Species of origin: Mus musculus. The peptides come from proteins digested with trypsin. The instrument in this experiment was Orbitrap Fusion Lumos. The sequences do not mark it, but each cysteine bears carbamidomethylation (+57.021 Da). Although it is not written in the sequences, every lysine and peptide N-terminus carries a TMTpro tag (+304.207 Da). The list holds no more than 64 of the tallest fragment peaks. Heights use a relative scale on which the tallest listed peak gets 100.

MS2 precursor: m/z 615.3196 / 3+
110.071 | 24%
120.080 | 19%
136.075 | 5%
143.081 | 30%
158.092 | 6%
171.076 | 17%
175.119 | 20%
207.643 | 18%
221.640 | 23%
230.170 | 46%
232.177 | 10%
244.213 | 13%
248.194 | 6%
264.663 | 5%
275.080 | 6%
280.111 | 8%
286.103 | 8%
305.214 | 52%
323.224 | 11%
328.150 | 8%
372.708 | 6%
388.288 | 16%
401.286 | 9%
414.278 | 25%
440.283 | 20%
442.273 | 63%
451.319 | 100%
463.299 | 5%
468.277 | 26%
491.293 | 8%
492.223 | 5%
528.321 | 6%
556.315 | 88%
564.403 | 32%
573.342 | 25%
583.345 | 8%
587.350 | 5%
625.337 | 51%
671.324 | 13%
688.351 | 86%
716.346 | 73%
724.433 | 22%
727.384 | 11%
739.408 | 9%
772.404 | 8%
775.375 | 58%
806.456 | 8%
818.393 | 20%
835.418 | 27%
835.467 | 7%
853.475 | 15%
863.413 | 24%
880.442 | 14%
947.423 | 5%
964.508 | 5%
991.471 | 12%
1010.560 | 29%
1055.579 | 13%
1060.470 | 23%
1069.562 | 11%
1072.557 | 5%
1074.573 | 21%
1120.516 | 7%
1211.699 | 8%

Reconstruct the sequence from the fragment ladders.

The precursor at m/z 615.3196 with charge 3+ has a neutral mass of 1842.937 Da.

y ions, from the C-terminus, starting at water plus a proton (19.018):
y1 451.319: +432.301 = K(+304.21)
y2 564.403: +113.084 = L/I
y3 724.433: +160.030 = C(+57.02)
y4 853.475: +129.042 = E
The last y ion falls 990.47 short of MH+, which corresponds to residues left unassigned

Reading the b ions from the N-terminus, with a proton (1.007) as the start:
b1 442.273: +441.266 = H with the terminal +304.21
b2 556.315: +114.042 = N
b3 716.346: +160.031 = C(+57.02)
b4 863.413: +147.067 = F
b5 991.471: +128.058 = Q
b6 1120.516: +129.045 = E
Step from the final b ion to the whole peptide (MH+ - H2O): 705.42 = residues left unassigned

matched_peptide = HNCFQECLK; calculated_mass = 1842.937 Da. Caveat: nothing in these steps tells L from I.

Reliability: 0.99
Peak labels:
imm. H 110.071
imm. F 120.080
b1++ 221.640
internal NC 275.080
cleaved tag 305.214
a1 414.278
b1 442.273
y1 451.319
a2 528.321
b2 556.315
y2 564.403
a3 688.351
b3 716.346
y3 724.433
a4 835.418
y4-H2O 835.467
y4 853.475
b4 863.413
y5-NH3 964.508
b5 991.471
b6 1120.516